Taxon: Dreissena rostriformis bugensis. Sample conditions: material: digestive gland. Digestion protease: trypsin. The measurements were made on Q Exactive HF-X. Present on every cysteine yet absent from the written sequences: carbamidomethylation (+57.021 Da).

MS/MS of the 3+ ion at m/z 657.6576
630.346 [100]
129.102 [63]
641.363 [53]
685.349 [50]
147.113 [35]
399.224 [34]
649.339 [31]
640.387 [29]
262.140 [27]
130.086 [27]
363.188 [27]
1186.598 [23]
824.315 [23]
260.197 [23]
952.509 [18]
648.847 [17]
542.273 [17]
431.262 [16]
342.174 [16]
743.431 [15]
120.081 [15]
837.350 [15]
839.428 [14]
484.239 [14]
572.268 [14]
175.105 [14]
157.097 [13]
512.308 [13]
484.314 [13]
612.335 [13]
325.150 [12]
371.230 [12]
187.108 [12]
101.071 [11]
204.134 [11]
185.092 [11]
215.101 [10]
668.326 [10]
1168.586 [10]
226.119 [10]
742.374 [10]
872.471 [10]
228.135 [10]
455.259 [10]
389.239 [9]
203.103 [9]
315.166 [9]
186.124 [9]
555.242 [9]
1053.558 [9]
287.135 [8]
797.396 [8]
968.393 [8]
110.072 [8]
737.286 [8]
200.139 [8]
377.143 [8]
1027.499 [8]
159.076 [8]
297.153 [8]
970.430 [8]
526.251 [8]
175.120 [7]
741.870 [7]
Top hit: TTSAQIEGGVHNLHSYEK [90%]
Calculated mass: 1969.9494 Da
Precursor error: +0.8 ppm
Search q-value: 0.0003
Protein match: IMP dehydrogenase/GMP reductase domain-containing protein (DPMN_121150, A0A9D4GLV9)
Location: 287-304
Ions assigned: Imm-Q = 101.071 | Imm-H = 110.072 | y(1)-H2O = 129.102 | y(1)-NH3 = 130.086 | y(1) = 147.113 | a(2) = 175.105 | b(2)-H2O = 185.092 | b(2) = 203.103 | a(3) = 262.140 | y(4) = 526.251 | y(13)²⁺ = 741.870 | y(13)²⁺ iso1 = 742.374 | y(8) = 1027.499